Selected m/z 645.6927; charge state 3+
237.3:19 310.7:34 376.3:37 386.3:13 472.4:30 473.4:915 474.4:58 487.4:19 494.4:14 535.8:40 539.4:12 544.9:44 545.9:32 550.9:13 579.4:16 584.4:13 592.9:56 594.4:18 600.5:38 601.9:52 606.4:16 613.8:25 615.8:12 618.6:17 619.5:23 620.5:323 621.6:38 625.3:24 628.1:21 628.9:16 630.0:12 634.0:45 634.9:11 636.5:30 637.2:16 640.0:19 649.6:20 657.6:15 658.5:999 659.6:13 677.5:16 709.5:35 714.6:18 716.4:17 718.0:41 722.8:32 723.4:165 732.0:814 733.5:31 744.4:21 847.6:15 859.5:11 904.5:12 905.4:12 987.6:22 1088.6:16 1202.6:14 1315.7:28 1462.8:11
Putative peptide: (tmt)-EQLGSDQTNLFPK(tmt) (confidence 99%)
Molecular formula: C80[13C]8H141N19[15N]2O27 | Calculated monoisotopic mass: 1934.0515 Da | Error: +2.5 ppm | Share of listed intensity explained: 81% | From protein: Late secretory pathway protein AVL9 homolog (AVL9, Q8NBF6) | Location: 348-360 | Neutral mass: 1934.056 Da | Order not fixed by the main ion series: E1-Q2, G4-S5
Assigned peaks: 310.7 y3++, 376.3 y1, 473.4 y2, 474.4 y2 13C, 487.4 b2, 535.8 b8-H2O++, 544.9 b8++, 592.9 b9-H2O++, 600.5 b3, 601.9 b9++, 620.5 y3, 621.6 y3 13C, 649.6 b10-H2O++, 658.5 b10++, 732.0 b11++, 733.5 y4, 744.4 b5, 859.5 b6, 987.6 b7, 1202.6 b9, 1315.7 b10, 1462.8 b11

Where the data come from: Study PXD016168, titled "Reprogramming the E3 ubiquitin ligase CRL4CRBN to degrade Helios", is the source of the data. Origin (species): Homo sapiens. Sample conditions: run type: fraction series; strain: Jurkat; material: cells; health: T-cell acute lymphoblastic leukemia cell line; time: 4 hours; tmt channels: vehicle (DMSO) x3, ALV1 1 µM, ALV2 1 µM; fraction: 8. Enzyme used for proteolysis: trypsin. Instrument = Orbitrap Fusion Lumos; fragmentation = CID. Fragment tolerance: 0.5 m/z.